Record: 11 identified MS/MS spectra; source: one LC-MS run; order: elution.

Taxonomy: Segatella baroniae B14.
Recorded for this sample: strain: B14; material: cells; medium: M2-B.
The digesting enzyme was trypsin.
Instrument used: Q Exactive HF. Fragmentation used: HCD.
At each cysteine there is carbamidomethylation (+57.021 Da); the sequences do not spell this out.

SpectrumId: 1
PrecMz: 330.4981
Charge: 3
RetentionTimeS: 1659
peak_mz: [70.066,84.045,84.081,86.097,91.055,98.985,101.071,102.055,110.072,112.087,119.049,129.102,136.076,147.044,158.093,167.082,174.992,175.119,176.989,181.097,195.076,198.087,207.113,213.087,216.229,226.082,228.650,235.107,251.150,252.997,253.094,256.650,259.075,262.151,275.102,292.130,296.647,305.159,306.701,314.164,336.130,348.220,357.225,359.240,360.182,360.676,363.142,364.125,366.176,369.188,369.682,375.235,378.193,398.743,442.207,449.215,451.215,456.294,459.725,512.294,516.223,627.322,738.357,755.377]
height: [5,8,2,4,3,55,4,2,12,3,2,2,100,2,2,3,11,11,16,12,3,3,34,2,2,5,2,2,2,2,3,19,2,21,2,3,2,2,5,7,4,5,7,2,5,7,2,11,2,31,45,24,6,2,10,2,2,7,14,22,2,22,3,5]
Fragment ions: [(175.119, "y(1)"), (262.151, "y(2)"), (375.235, "y(3)"), (512.294, "y(4)"), (256.650, "y(4)^2"), (627.322, "y(5)"), (314.164, "y(5)^2"), (755.377, "y(6)"), (378.193, "y(6)^2"), (459.725, "y(7)^2"), (235.107, "b(2)"), (158.093, "y(1)-17"), (357.225, "y(3)-18"), (305.159, "y(5)-18^2"), (738.357, "y(6)-17"), (369.188, "y(6)-18^2"), (369.682, "y(6)-17^2"), (451.215, "y(7)-17^2"), (207.113, "a(2)"), (251.150, "HL internal"), (253.094, "DH internal"), (292.130, "YQ internal"), (366.176, "DHL internal"), (84.045, "imm. Q-17"), (86.097, "imm. L/I"), (101.071, "imm. Q"), (110.072, "imm. H"), (112.087, "imm. R-17"), (136.076, "imm. Y")]
ID: AYQDHLSR 99%
Formula: C42H64N14O14
Taxon: Segatella baroniae
Precursor neutral mass: 988.472 Da
Order taken from the database: none

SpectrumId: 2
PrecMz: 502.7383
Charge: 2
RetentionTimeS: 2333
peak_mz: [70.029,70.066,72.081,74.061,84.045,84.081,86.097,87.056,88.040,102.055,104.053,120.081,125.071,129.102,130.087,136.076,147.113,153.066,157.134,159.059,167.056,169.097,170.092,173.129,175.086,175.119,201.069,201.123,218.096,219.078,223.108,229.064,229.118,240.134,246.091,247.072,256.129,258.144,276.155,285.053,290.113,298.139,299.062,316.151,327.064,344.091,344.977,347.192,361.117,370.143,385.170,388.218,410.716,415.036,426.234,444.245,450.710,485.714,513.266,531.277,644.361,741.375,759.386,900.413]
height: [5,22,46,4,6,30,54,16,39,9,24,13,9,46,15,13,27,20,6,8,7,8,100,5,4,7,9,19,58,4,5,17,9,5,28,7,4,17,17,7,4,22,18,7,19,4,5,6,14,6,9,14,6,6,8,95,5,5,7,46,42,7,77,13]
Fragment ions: [(147.113, "y(1)"), (276.155, "y(2)"), (347.192, "y(3)"), (444.245, "y(4)"), (531.277, "y(5)"), (644.361, "y(6)"), (759.386, "y(7)"), (246.091, "b(2)"), (361.117, "b(3)"), (129.102, "y(1)-18"), (130.087, "y(1)-17"), (258.144, "y(2)-18"), (426.234, "y(4)-18"), (513.266, "y(5)-18"), (741.375, "y(7)-18"), (229.064, "b(2)-17"), (344.091, "b(3)-17"), (87.056, "a(1)"), (218.096, "a(2)"), (169.097, "PA internal"), (173.129, "LS-28 internal"), (201.123, "LS internal"), (219.078, "MD-28 internal"), (229.118, "DL internal"), (247.072, "MD internal"), (256.129, "SPA internal"), (298.139, "PAE internal"), (316.151, "DLS internal"), (385.170, "SPAE internal"), (70.066, "imm. P"), (84.045, "imm. E-18"), (84.081, "imm. K-17"), (86.097, "imm. L/I"), (88.040, "imm. D"), (102.055, "imm. E"), (104.053, "imm. M")]
ID: NMDLSPAEK 99%
Formula: C41H69N11O16S
Taxon: Segatella baroniae
Precursor neutral mass: 1003.462 Da
Order taken from the database: N1-M2

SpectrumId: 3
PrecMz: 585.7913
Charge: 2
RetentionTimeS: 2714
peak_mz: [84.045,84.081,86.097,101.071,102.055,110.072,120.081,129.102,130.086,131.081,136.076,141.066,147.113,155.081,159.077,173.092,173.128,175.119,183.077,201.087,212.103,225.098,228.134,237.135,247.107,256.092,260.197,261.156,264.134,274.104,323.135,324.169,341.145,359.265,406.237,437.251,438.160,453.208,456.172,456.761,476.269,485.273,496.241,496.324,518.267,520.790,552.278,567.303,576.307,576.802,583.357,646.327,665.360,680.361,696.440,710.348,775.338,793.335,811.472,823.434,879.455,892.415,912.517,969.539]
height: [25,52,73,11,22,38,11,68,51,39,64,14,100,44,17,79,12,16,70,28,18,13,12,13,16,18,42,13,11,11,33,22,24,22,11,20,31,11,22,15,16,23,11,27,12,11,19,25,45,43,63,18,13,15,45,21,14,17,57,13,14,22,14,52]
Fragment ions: [(147.113, "y(1)"), (496.241, "y(4)"), (680.361, "y(6)"), (879.455, "y(8)"), (129.102, "y(1)-18"), (130.086, "y(1)-17"), (101.071, "a(1)"), (264.134, "a(2)"), (84.045, "imm. Q-17"), (84.081, "imm. K-17"), (86.097, "imm. L/I"), (136.076, "imm. Y")]
ID: QYAQAIDAYK 90%
Formula: C53H79N13O17
Taxon: Segatella baroniae
Precursor neutral mass: 1169.568 Da
Order taken from the database: Q1-Y2, A3-Q4, A5-I6, D7-Y9
Probably co-isolated: EAGTDLSHVIK (2+), giving b(2) 201.087, y(2) 260.197, y(3) 359.265, y(4) 496.324, y(5) 583.357, y(6) 696.440, y(7) 811.472, y(8) 912.517, y(9) 969.539

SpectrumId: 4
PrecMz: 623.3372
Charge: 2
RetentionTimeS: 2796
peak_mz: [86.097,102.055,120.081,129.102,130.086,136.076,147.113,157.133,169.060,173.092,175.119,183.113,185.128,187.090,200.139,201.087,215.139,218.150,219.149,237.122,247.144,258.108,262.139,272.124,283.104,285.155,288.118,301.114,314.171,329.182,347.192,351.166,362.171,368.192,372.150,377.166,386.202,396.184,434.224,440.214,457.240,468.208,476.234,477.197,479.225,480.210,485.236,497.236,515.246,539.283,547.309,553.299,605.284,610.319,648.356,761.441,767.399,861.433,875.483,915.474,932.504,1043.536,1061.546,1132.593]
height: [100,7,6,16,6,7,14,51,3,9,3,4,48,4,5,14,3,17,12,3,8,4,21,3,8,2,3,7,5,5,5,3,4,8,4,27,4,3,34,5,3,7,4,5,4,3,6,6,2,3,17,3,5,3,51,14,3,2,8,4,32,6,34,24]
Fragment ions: [(147.113, "y(1)"), (218.150, "y(2)"), (347.192, "y(3)"), (434.224, "y(4)"), (547.309, "y(5)"), (648.356, "y(6)"), (761.441, "y(7)"), (875.483, "y(8)"), (932.504, "y(9)"), (1061.546, "y(10)"), (1132.593, "y(11)"), (185.128, "b(2)"), (314.171, "b(3)"), (485.236, "b(5)"), (129.102, "y(1)-18"), (130.086, "y(1)-17"), (200.139, "y(2)-18"), (329.182, "y(3)-18"), (915.474, "y(9)-17"), (1043.536, "y(10)-18"), (468.208, "b(5)-17"), (157.133, "a(2)"), (457.240, "a(5)"), (173.092, "AE-28 internal"), (201.087, "AE internal"), (215.139, "IT internal"), (258.108, "AEG internal"), (283.104, "EGN-18 internal"), (285.155, "GNI internal"), (288.118, "SEA internal"), (301.114, "EGN internal"), (372.150, "AEGN internal"), (386.202, "GNIT internal"), (86.097, "imm. L/I"), (102.055, "imm. E")]
ID: IAEGNITISEAK 99%
Formula: C53H92N14O20
Taxon: Segatella baroniae
Precursor neutral mass: 1244.660 Da
Order taken from the database: none

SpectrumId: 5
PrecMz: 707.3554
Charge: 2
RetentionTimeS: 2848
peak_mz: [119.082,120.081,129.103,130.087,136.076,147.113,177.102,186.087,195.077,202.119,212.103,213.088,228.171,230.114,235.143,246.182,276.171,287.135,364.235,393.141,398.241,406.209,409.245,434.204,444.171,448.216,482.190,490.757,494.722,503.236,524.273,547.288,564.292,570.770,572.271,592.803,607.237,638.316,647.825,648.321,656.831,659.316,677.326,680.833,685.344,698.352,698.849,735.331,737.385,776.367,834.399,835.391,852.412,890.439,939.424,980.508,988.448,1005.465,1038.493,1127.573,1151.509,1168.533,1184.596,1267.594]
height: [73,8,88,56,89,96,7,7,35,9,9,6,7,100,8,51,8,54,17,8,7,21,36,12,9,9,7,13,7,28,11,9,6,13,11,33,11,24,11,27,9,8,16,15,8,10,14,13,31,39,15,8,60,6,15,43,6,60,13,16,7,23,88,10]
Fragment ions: [(147.113, "y(1)"), (246.182, "y(2)"), (409.245, "y(3)"), (524.273, "y(4)"), (638.316, "y(5)"), (737.385, "y(6)"), (852.412, "y(7)"), (980.508, "y(8)"), (490.757, "y(8)^2"), (1127.573, "y(9)"), (564.292, "y(9)^2"), (1184.596, "y(10)"), (592.803, "y(10)^2"), (656.831, "y(11)^2"), (230.114, "b(2)"), (287.135, "b(3)"), (434.204, "b(4)"), (677.326, "b(6)"), (890.439, "b(8)"), (1005.465, "b(9)"), (503.236, "b(9)^2"), (1168.533, "b(10)"), (1267.594, "b(11)"), (129.103, "y(1)-18"), (130.087, "y(1)-17"), (228.171, "y(2)-18"), (834.399, "y(7)-18"), (835.391, "y(7)-17"), (647.825, "y(11)-18^2"), (648.321, "y(11)-17^2"), (212.103, "b(2)-18"), (213.088, "b(2)-17"), (659.316, "b(6)-18"), (988.448, "b(9)-17"), (494.722, "b(9)-17^2"), (1151.509, "b(10)-17"), (202.119, "a(2)"), (406.209, "a(4)"), (698.352, "precursor-18^2"), (698.849, "precursor-17^2"), (186.087, "QG internal"), (276.171, "FK internal"), (393.141, "NDY internal"), (444.171, "DVND internal"), (120.081, "imm. F"), (136.076, "imm. Y")]
ID: TQGFKDVNDYVK 99%
Formula: C63H96N16O21
Taxon: Segatella baroniae
Precursor neutral mass: 1412.696 Da
Order taken from the database: none

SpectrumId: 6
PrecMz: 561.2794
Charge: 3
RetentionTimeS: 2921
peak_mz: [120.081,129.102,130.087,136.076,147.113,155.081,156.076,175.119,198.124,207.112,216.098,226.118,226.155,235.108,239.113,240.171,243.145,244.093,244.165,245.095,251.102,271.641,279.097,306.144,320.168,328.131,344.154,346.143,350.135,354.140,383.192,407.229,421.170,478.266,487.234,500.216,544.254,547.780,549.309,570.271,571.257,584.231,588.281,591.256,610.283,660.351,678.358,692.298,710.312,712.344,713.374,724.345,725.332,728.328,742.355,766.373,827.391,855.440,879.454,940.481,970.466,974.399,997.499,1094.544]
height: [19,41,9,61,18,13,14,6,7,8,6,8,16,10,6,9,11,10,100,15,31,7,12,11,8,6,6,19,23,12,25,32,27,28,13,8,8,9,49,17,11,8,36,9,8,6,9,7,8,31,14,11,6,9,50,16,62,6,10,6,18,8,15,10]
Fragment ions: [(147.113, "y(1)"), (244.165, "y(2)"), (407.229, "y(3)"), (478.266, "y(4)"), (549.309, "y(5)"), (827.391, "y(7)"), (940.481, "y(8)"), (997.499, "y(9)"), (1094.544, "y(10)"), (547.780, "y(10)^2"), (243.145, "b(2)"), (487.234, "b(4)"), (588.281, "b(5)"), (742.355, "b(7)"), (855.440, "b(8)"), (970.466, "b(9)"), (129.102, "y(1)-18"), (130.087, "y(1)-17"), (226.155, "y(2)-18"), (226.118, "b(2)-17"), (570.271, "b(5)-18"), (571.257, "b(5)-17"), (678.358, "b(7)-64"), (724.345, "b(7)-18"), (725.332, "b(7)-17"), (155.081, "PG internal"), (207.112, "YA-28 internal"), (235.108, "YA internal"), (245.095, "PM(+15.99) internal"), (251.102, "DY-28 internal"), (279.097, "DY internal"), (306.144, "YAA internal"), (328.131, "PM(+15.99)T-18 internal"), (346.143, "PM(+15.99)T internal"), (350.135, "DYA internal"), (383.192, "PGID internal"), (421.170, "DYAA internal"), (500.216, "PM(+15.99)TPG internal"), (136.076, "imm. Y")]
ID: KNPM(+15.99)TPGIDYAAYPK 99%
Formula: C76H116N18O23S
Taxon: Segatella baroniae
Precursor neutral mass: 1680.816 Da
Order taken from the database: K1-N2, P3-M4

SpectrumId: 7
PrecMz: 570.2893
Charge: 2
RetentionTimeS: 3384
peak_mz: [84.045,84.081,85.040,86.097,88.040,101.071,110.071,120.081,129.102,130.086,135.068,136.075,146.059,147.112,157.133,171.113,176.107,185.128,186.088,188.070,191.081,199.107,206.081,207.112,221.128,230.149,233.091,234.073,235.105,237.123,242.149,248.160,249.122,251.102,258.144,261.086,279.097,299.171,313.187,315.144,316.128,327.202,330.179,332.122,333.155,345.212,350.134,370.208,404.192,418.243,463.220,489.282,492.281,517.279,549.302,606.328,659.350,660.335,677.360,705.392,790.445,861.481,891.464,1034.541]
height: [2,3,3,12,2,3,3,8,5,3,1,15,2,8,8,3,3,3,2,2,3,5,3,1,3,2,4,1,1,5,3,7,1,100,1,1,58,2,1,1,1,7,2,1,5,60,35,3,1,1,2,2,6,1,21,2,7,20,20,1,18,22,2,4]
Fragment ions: [(147.112, "y(1)"), (248.160, "y(2)"), (345.212, "y(3)"), (492.281, "y(4)"), (549.302, "y(5)"), (677.360, "y(6)"), (790.445, "y(7)"), (861.481, "y(8)"), (279.097, "b(2)"), (350.134, "b(3)"), (463.220, "b(4)"), (129.102, "y(1)-18"), (130.086, "y(1)-17"), (230.149, "y(2)-18"), (327.202, "y(3)-18"), (659.350, "y(6)-18"), (660.335, "y(6)-17"), (330.179, "y(6)-18^2"), (261.086, "b(2)-18"), (332.122, "b(3)-18"), (88.040, "a(1)"), (251.102, "a(2)"), (157.133, "AI-28 internal"), (171.113, "PT-28 internal"), (185.128, "AI internal"), (186.088, "QG internal"), (199.107, "PT internal"), (207.112, "YA-28 internal"), (235.105, "YA internal"), (242.149, "IQ internal"), (299.171, "IQG internal"), (313.187, "AIQ internal"), (333.155, "QGF internal"), (370.208, "AIQG internal"), (84.045, "imm. Q-17"), (84.081, "imm. K-17"), (86.097, "imm. L/I"), (101.071, "imm. Q"), (120.081, "imm. F"), (136.075, "imm. Y")]
ID: DYAIQGFPTK 99%
Formula: C53H78N12O16
Taxon: Segatella baroniae
Precursor neutral mass: 1138.564 Da
Order taken from the database: D1-Y2

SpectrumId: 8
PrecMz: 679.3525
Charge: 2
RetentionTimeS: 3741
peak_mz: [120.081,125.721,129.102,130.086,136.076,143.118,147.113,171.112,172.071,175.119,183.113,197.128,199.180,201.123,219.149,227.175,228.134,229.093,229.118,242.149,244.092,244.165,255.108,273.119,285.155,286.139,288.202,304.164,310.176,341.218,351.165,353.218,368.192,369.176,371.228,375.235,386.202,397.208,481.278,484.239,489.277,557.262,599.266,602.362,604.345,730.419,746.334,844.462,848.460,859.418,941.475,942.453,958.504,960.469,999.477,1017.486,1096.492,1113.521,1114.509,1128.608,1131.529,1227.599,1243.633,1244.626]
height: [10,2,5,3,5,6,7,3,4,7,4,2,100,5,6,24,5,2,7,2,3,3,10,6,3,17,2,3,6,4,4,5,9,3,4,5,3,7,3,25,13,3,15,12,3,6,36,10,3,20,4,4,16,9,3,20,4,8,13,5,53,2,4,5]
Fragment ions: [(147.113, "y(1)"), (310.176, "y(2)"), (397.208, "y(3)"), (484.239, "y(4)"), (599.266, "y(5)"), (746.334, "y(6)"), (859.418, "y(7)"), (960.469, "y(8)"), (1017.486, "y(9)"), (1131.529, "y(10)"), (227.175, "b(2)"), (341.218, "b(3)"), (129.102, "y(1)-18"), (130.086, "y(1)-17"), (942.453, "y(8)-18"), (999.477, "y(9)-18"), (1113.521, "y(10)-18"), (1114.509, "y(10)-17"), (557.262, "y(10)-18^2"), (481.278, "b(5)-18"), (199.180, "a(2)"), (172.071, "NG internal"), (228.134, "IN internal"), (255.108, "NGT-18 internal"), (273.119, "NGT internal"), (285.155, "ING internal"), (386.202, "INGT internal"), (120.081, "imm. F"), (136.076, "imm. Y")]
ID: LINGTIFDSSYK 99%
Formula: C62H96N14O20
Taxon: Segatella baroniae
Precursor neutral mass: 1356.690 Da
Order taken from the database: none

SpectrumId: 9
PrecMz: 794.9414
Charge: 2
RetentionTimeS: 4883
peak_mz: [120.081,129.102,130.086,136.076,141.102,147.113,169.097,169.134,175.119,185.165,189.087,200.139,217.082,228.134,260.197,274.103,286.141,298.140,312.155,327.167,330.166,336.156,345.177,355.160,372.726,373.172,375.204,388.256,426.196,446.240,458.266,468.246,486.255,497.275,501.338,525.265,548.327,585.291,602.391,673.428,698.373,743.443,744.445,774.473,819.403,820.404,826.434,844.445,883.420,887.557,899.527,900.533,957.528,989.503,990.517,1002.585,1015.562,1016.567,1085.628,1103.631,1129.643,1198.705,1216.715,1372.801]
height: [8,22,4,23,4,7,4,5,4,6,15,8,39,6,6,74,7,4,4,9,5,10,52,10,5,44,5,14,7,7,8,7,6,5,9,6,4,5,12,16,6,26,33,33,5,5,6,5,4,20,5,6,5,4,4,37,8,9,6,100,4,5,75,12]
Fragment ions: [(147.113, "y(1)"), (260.197, "y(2)"), (388.256, "y(4)"), (501.338, "y(5)"), (602.391, "y(6)"), (673.428, "y(7)"), (774.473, "y(8)"), (887.557, "y(9)"), (1002.585, "y(10)"), (1103.631, "y(11)"), (1216.715, "y(12)"), (1372.801, "y(14)"), (217.082, "b(2)"), (274.103, "b(3)"), (373.172, "b(4)"), (486.255, "b(5)"), (129.102, "y(1)-18"), (130.086, "y(1)-17"), (1085.628, "y(11)-18"), (1198.705, "y(12)-18"), (355.160, "b(4)-18"), (468.246, "b(5)-18"), (189.087, "a(2)"), (345.177, "a(4)"), (286.141, "EGV internal"), (312.155, "ITD-18 internal"), (330.166, "ITD internal")]
ID: SEGVITDLTATLGAIK 99%
Formula: C69H121N17O25
Taxon: Segatella baroniae
Precursor neutral mass: 1587.868 Da
Order taken from the database: S1-E2, G13-A14

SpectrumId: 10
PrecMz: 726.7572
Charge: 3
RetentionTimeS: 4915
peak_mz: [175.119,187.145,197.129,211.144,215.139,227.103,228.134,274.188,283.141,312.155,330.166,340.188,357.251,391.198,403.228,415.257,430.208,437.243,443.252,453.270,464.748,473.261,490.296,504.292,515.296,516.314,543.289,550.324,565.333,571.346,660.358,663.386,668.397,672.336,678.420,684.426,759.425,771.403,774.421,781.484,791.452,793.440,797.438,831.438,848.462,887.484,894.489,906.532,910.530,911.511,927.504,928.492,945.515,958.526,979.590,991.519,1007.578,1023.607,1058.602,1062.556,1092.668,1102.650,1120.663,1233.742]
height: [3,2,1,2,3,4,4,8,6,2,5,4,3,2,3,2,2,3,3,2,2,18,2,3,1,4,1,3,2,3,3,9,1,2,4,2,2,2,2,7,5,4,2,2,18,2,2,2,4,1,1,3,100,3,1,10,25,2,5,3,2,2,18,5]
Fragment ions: [(175.119, "y(1)"), (274.188, "y(2)"), (403.228, "y(3)"), (516.314, "y(4)"), (663.386, "y(5)"), (848.462, "y(7)"), (945.515, "y(8)"), (473.261, "y(8)^2"), (1058.602, "y(9)"), (215.139, "b(2)"), (330.166, "b(3)"), (443.252, "b(4)"), (571.346, "b(5)"), (668.397, "b(6)"), (781.484, "b(7)"), (1007.578, "b(9)"), (504.292, "b(9)^2"), (1120.663, "b(10)"), (1233.742, "b(11)"), (774.421, "y(6)-17"), (831.438, "y(7)-17"), (927.504, "y(8)-18"), (928.492, "y(8)-17"), (464.748, "y(8)-17^2"), (197.129, "b(2)-18"), (312.155, "b(3)-18"), (1102.650, "b(10)-18"), (187.145, "a(2)"), (415.257, "a(4)"), (1092.668, "a(10)"), (211.144, "PL internal"), (227.103, "PE internal"), (283.141, "PGQ internal"), (340.188, "LPE internal"), (430.208, "PGQF internal"), (437.243, "PLPE internal"), (453.270, "LPEI internal"), (543.289, "PGQFL internal"), (550.324, "PLPEI internal"), (672.336, "PGQFLE internal")]
ID: LTDLKPLPEIIPGQFLEVR 99%
Formula: C102H168N24O28
Taxon: Segatella baroniae
Precursor neutral mass: 2177.250 Da
Order taken from the database: L1-T2, P8-E9, G13-Q14
Probably co-isolated: VAATGVTYGSITVAQVAEELAK (3+), giving y(6) 660.358, y(7) 759.425, y(8) 887.484, y(9) 958.526

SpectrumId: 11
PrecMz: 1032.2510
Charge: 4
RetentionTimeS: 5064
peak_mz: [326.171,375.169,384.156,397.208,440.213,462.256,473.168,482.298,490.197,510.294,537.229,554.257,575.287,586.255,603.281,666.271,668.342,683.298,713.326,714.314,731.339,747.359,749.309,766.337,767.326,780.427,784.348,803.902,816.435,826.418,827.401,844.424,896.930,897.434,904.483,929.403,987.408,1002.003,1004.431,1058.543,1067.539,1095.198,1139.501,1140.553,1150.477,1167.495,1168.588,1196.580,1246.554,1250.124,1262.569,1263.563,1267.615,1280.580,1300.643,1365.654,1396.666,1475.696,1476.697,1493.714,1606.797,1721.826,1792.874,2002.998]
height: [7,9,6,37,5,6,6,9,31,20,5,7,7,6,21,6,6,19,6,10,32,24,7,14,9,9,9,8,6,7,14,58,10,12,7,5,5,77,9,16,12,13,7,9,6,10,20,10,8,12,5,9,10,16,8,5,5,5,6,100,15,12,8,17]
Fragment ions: [(462.256, "y(4)"), (904.483, "y(8)"), (1067.539, "y(9)"), (1196.580, "y(10)"), (1267.615, "y(11)"), (1396.666, "y(12)"), (1493.714, "y(13)"), (747.359, "y(13)^2"), (1606.797, "y(14)"), (803.902, "y(14)^2"), (1721.826, "y(15)"), (1792.874, "y(16)"), (896.930, "y(16)^2"), (2002.998, "y(18)"), (1002.003, "y(18)^2"), (668.342, "y(18)^3"), (1058.543, "y(19)^2"), (1168.588, "y(21)^2"), (1250.124, "y(22)^2"), (1300.643, "y(23)^2"), (375.169, "b(3)"), (490.197, "b(4)"), (603.281, "b(5)"), (731.339, "b(6)"), (844.424, "b(7)"), (1475.696, "y(13)-18"), (1476.697, "y(13)-17"), (473.168, "b(4)-17"), (586.255, "b(5)-17"), (713.326, "b(6)-18"), (714.314, "b(6)-17"), (780.427, "b(7)-64"), (826.418, "b(7)-18"), (827.401, "b(7)-17"), (575.287, "a(5)"), (816.435, "a(7)"), (326.171, "PLD internal"), (384.156, "YGY internal"), (397.208, "PLAD internal"), (440.213, "PLDN internal"), (510.294, "PLADL internal"), (554.257, "PLDNN internal"), (683.298, "PLDNNE internal"), (897.434, "y(16)^2+i")]
ID: NM(+15.99)LDIQIPLDNNETYGYLPLADLPEAEYNAEKDVTK 99%
Formula: C182H281N43O64S
Taxon: Segatella baroniae
Precursor neutral mass: 4124.975 Da
Order taken from the database: N1-L3, P8-E13, G16-Y17, P19-L20, N29-K32, D33-K36